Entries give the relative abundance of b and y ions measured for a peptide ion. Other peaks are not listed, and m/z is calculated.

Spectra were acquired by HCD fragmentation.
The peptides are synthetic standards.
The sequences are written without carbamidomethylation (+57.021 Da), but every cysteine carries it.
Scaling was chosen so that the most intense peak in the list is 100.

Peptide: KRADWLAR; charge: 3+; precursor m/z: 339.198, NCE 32
175.119 ... 55.0 [y1]
236.137 ... 2.0 [b4++]
246.156 ... 100.0 [y2]
285.203 ... 3.0 [b2]
356.240 ... 5.0 [b3]
359.240 ... 67.0 [y3]
444.246 ... 8.0 [y7++]
471.267 ... 33.0 [b4]
545.319 ... 17.0 [y4]
657.347 ... 5.0 [b5]
731.383 ... 2.0 [y6]

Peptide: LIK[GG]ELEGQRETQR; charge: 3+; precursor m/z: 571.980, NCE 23
227.175 ... 12.0 [b2]
437.728 ... 7.0 [y7++]
469.313 ... 8.0 [b3]
502.249 ... 4.0 [y8++]
558.791 ... 10.0 [y9++]
598.356 ... 2.0 [b4]
623.313 ... 34.0 [y10++]
744.382 ... 100.0 [y11++]
800.924 ... 8.0 [y12++]
840.483 ... 2.0 [b6]

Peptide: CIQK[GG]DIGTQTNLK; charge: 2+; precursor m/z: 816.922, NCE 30
147.113 ... 19.0 [y1]
260.197 ... 15.0 [y2]
274.122 ... 37.0 [b2]
374.240 ... 18.0 [y3]
402.181 ... 45.0 [b3]
475.287 ... 24.0 [y4]
603.346 ... 12.0 [y5]
644.318 ... 13.0 [b4]
680.365 ... 21.0 [y11++]
704.394 ... 17.0 [y6]
759.345 ... 26.0 [b5]
761.415 ... 89.0 [y7]
872.429 ... 17.0 [b6]
874.499 ... 39.0 [y8]
989.526 ... 100.0 [y9]
1158.557 ... 18.0 [b9]
1231.664 ... 54.0 [y10]
1359.723 ... 21.0 [y11]

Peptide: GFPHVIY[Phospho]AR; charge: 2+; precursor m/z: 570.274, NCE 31
175.119 ... 2.0 [y1]
205.097 ... 2.0 [b2]
302.150 ... 1.0 [b3]
419.702 ... 39.0 [y6++]
439.209 ... 4.0 [b4]
468.229 ... 100.0 [y7++]
489.186 ... 7.0 [y3]
538.277 ... 4.0 [b5]
541.763 ... 1.0 [y8++]
602.270 ... 34.0 [y4]
701.338 ... 51.0 [y5]
838.397 ... 16.0 [y6]
935.450 ... 10.0 [y7]

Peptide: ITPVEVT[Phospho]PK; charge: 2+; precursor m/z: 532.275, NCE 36
147.113 ... 14.0 [y1]
215.139 ... 45.0 [b2]
244.166 ... 100.0 [y2]
425.210 ... 69.0 [y7++]
475.733 ... 4.0 [y8++]
524.248 ... 16.0 [y4]
653.291 ... 61.0 [y5]
849.412 ... 65.0 [y7]
950.459 ... 3.0 [y8]

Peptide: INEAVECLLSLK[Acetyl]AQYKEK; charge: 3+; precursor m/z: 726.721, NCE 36
147.113 ... 7.0 [y1]
228.134 ... 48.0 [b2]
276.155 ... 18.0 [y2]
357.177 ... 23.0 [b3]
404.250 ... 19.0 [y3]
567.314 ... 30.0 [y4]
695.372 ... 18.0 [y5]
761.919 ... 14.0 [y12++]
766.409 ... 47.0 [y6]
826.440 ... 8.0 [y13++]
936.515 ... 54.0 [y7]
1049.599 ... 30.0 [y8]
1136.631 ... 100.0 [y9]
1249.715 ... 48.0 [y10]
1362.799 ... 19.0 [y11]
1522.830 ... 6.0 [y12]
1651.872 ... 7.0 [y13]